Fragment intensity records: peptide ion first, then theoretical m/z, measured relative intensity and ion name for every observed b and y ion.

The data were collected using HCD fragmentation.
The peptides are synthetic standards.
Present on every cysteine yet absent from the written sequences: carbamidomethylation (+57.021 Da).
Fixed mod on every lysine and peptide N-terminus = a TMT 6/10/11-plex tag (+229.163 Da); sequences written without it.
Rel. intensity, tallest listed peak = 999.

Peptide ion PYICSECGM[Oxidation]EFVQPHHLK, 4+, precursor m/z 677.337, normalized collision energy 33
313.713 220 (y3(2+)), 376.276 559 (y1), 382.242 170 (y4(2+)),
430.769 749 (y5(2+)), 489.360 390 (y2), 490.286 729 (b2),
494.798 110 (y6(2+)), 504.273 40 (y10(3+)), 523.280 20 (y11(3+)),
544.332 350 (y7(2+)), 576.623 110 (y12(3+)), 603.370 999 (b3),
617.867 709 (y8(2+)), 626.419 430 (y3), 682.388 719 (y9(2+)),
755.906 180 (y10(2+)), 763.401 539 (b4), 784.416 460 (y11(2+)),
850.433 280 (b5), 860.530 480 (y5), 864.432 250 (y12(2+)),
928.953 40 (y13(2+)), 972.469 50 (y14(2+)), 979.476 450 (b6),
988.589 40 (y6), 1087.657 30 (y7), 1139.506 80 (b7),
1196.528 80 (b8)

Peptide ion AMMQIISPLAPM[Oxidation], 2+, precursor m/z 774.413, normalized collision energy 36
166.053 230 (y1), 263.106 999 (y2), 301.207 30 (b1),
334.143 90 (y3), 432.248 60 (b2), 563.288 70 (b3),
691.347 360 (b4), 804.431 320 (b5), 917.515 200 (b6),
1004.547 160 (b7), 1214.684 40 (b9)

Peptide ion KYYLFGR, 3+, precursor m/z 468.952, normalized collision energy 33
175.119 470 (y1), 232.140 60 (y2), 294.218 310 (b1(2+)),
375.749 260 (b2(2+)), 379.209 320 (y3), 457.281 939 (b3(2+)),
492.293 210 (y4), 513.823 999 (b4(2+)), 587.357 569 (b5(2+)),
615.868 559 (b6(2+)), 655.356 160 (y5), 750.491 110 (b2),
818.420 200 (y6)

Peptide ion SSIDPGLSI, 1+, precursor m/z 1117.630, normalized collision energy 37
219.134 20 (y2), 317.202 160 (b1), 404.234 390 (b2),
486.292 40 (y5), 517.318 150 (b3), 632.345 999 (b4),
729.398 20 (b5), 786.419 80 (b6), 899.504 20 (b7)

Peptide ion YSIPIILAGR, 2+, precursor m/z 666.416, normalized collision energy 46
175.119 490 (y1), 232.140 120 (y2), 303.178 140 (y3),
393.234 509 (b1), 416.262 130 (y4), 480.266 879 (b2),
529.346 100 (y5), 593.350 999 (b3), 642.430 30 (y6),
690.402 120 (b4), 739.482 310 (y7), 803.486 330 (b5),
852.567 40 (y8), 916.570 60 (b6), 939.599 90 (y9)

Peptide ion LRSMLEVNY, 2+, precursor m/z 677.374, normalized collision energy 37
182.081 120 (y1), 296.124 120 (y2), 343.254 40 (b1),
359.218 50 (b4(2+)), 415.760 90 (b5(2+)), 480.281 999 (b6(2+)),
499.355 40 (b2), 529.815 200 (b7(2+)), 586.387 20 (b3),
586.837 320 (b8(2+)), 717.428 70 (b4), 830.512 120 (b5),
959.555 759 (b6), 1011.493 10 (y8), 1058.623 110 (b7),
1172.666 80 (b8)

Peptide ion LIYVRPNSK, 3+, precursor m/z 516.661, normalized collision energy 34
337.705 428 (y4(2+)), 343.254 349 (b1), 376.276 317 (y1),
415.756 63 (y5(2+)), 437.789 745 (b5(2+)), 456.338 380 (b2),
463.308 270 (y2), 465.290 79 (y6(2+)), 546.822 270 (y7(2+)),
577.351 174 (y3), 586.853 48 (b8(2+)), 603.364 650 (y8(2+)),
619.402 571 (b3), 674.403 999 (y4), 718.470 206 (b4)

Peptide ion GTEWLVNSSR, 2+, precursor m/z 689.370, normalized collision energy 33
175.119 759 (y1), 262.151 130 (y2), 287.192 250 (b1),
349.183 160 (y3), 388.239 220 (b2), 463.226 200 (y4),
517.282 819 (b3), 562.294 210 (y5), 703.361 939 (b4),
816.445 999 (b5), 861.458 519 (y7), 915.514 619 (b6),
990.500 140 (y8), 1029.557 230 (b7), 1091.548 150 (y9),
1116.589 110 (b8), 1203.621 240 (b9)

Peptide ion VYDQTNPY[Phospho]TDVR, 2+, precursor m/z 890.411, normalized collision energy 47
175.119 569 (y1), 274.187 999 (y2), 329.239 300 (b1),
389.214 30 (y3), 490.262 10 (y4), 492.302 80 (b2),
607.329 330 (b3), 735.387 60 (b4), 830.344 20 (y6),
836.435 30 (b5), 950.478 30 (b6)

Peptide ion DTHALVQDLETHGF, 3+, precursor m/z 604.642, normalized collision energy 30
166.086 20 (y1), 223.108 10 (y2), 292.156 470 (b3(2+)),
327.674 999 (b4(2+)), 345.197 100 (b1), 360.167 130 (y3),
384.216 679 (b5(2+)), 433.750 220 (b6(2+)), 446.245 40 (b2),
461.214 100 (y4), 473.717 30 (y8(2+)), 497.780 100 (b7(2+)),
555.293 250 (b8(2+)), 583.304 120 (b3), 590.257 50 (y5),
611.835 70 (b9(2+)), 654.341 140 (b4), 676.356 110 (b10(2+)),
703.341 70 (y6), 726.880 60 (b11(2+)), 767.425 80 (b5),
818.368 150 (y7), 866.493 60 (b6), 946.427 160 (y8),
1045.495 150 (y9), 1158.579 40 (y10), 1229.616 20 (y11)

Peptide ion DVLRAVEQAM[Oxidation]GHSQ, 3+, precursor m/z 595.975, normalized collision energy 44
147.076 360 (y1), 234.108 300 (y2), 345.197 440 (b1),
357.229 220 (b4(2+)), 371.167 80 (y3), 392.748 90 (b5(2+)),
428.189 30 (y4), 442.282 140 (b6(2+)), 444.266 310 (b2),
506.803 669 (b7(2+)), 557.350 460 (b3), 570.832 999 (b8(2+)),
606.351 709 (b9(2+)), 679.869 100 (b10(2+)), 708.379 50 (b11(2+)),
713.451 10 (b4), 1012.599 50 (b7), 1140.657 30 (b8),
1211.695 30 (b9)

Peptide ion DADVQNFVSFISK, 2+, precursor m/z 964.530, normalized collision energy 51
345.197 390 (b1), 376.276 60 (y1), 416.234 140 (b2),
463.308 80 (y2), 531.261 999 (b3), 576.392 20 (y3),
630.330 130 (b4), 758.388 100 (b5), 872.431 70 (b6),
1019.500 10 (b7)

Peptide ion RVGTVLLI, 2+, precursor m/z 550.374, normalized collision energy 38
132.102 100 (y1), 245.186 220 (y2), 322.208 90 (b4(2+)),
371.742 350 (b5(2+)), 386.271 30 (b1), 428.284 999 (b6(2+)),
484.826 460 (b7(2+)), 643.409 30 (b4), 714.476 80 (y7),
742.477 140 (b5), 855.561 190 (b6), 968.645 40 (b7)

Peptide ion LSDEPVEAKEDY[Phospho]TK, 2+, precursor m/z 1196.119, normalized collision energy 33
343.254 250 (b1), 376.276 270 (y1), 430.286 80 (b2),
477.323 90 (y2), 545.313 999 (b3), 674.356 659 (b4),
696.862 60 (y7(2+)), 720.353 599 (y3), 835.380 160 (y4),
836.446 80 (b11(2+)), 859.444 300 (y10(2+)), 870.477 190 (b6),
923.966 240 (y11(2+)), 964.423 110 (y5), 999.520 340 (b7),
1008.484 60 (b13(2+)), 1024.995 140 (y13(2+)), 1070.557 130 (b8),
1321.681 140 (y6), 1392.718 130 (y7), 1427.815 80 (b9),
1556.857 80 (b10), 1620.829 70 (y9), 1671.884 290 (b11),
1717.881 200 (y10), 1846.924 90 (y11)